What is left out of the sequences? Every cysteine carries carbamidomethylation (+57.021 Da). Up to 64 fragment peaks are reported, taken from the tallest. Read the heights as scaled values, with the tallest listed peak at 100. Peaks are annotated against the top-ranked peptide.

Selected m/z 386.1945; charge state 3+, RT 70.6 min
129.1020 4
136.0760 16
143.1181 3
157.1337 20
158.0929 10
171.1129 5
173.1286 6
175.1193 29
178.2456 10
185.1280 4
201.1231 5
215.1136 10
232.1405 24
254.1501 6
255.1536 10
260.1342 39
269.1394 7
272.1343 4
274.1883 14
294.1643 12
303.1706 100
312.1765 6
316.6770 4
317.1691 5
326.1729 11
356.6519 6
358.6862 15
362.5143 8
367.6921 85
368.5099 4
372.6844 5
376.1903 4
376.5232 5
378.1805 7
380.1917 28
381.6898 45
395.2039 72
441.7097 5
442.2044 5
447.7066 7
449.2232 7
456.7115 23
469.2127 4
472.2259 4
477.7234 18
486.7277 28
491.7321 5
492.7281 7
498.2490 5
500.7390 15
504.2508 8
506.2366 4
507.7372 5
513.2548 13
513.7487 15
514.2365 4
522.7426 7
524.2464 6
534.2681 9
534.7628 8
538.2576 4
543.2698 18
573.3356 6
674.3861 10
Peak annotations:
- y(1) +R, 175.1193
- y(2) +G, 232.1405
- y(3) +Y, 395.2039
- y(4) +E, 524.2464
- b(5)^2, 317.1691
- b(6)^2 +E, 381.6898
- b(8)^2 +YG, 491.7321
- y(1)-17, 158.0929
- y(2)-17, 215.1136
- y(3)-17, 378.1805
- y(4)-18, 506.2366
- y(7)-17^2, 441.7097
- b(6)-18^2, 372.6844
- p-18^3, 380.1917
- int(LDF), 376.1903
- immonium Y, 136.0760
Peptide call: KELDFEYGR, high
Modifications: none
Chemical formula: C52H77N13O17
Monoisotopic mass: 1155.5560 Da
Share of listed intensity explained: 31%
Backbone bonds with an ion: 4 of 8
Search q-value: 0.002
Observed mass: 1155.562 Da
Cleavage: one end was not made by the enzyme
Stretches of unproven order: K1-F5

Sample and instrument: Organism: Moorella thermoacetica ATCC 39073. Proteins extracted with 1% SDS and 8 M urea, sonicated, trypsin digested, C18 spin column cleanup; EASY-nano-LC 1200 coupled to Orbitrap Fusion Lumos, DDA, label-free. Recorded for this sample: strain: ATCC 39073. The peptides come from proteins digested with trypsin. Mass spectrometer: Orbitrap Fusion Lumos. Fragmentation method: HCD.